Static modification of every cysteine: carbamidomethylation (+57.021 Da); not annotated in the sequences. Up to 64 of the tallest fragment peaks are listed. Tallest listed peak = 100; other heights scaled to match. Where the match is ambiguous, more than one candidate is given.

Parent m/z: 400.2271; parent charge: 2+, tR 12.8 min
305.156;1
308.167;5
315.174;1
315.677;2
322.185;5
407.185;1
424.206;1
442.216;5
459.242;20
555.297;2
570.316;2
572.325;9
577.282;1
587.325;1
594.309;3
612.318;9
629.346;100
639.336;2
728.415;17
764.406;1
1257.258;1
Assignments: 629.346 [y(5)], 459.242 [y(3)], 728.415 [y(6)], 612.318 [y(5)-NH3], 572.325 [y(4)], 322.185 [y(2)], 442.216 [y(3)-NH3], 308.167 [int GLH], 555.297 [y(4)-NH3], 305.156 [y(2)-NH3], 315.174 [y(5)++]
Likeliest peptide: AVGLHFR
Confidence: near certain
Formula: C37H58N12O8
Precursor error: -13.0 ppm
Matched intensity: 91%
Bond coverage: 5 of 6
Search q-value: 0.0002
Protein: NADP-dependent mannitol dehydrogenase (PDIGIT_LOCUS2583, A0A9W4U528)
Location: 141-147
Species: Periconia digitata
Residues the ladder does not order: F6-R7

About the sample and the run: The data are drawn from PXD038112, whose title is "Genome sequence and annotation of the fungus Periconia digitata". The biological source of the sample is Periconia digitata. Sample details: strain: Y3 (CNCM I-4278); material: mycelium. Proteins were proteolysed with trypsin. Instrument: timsTOF Pro.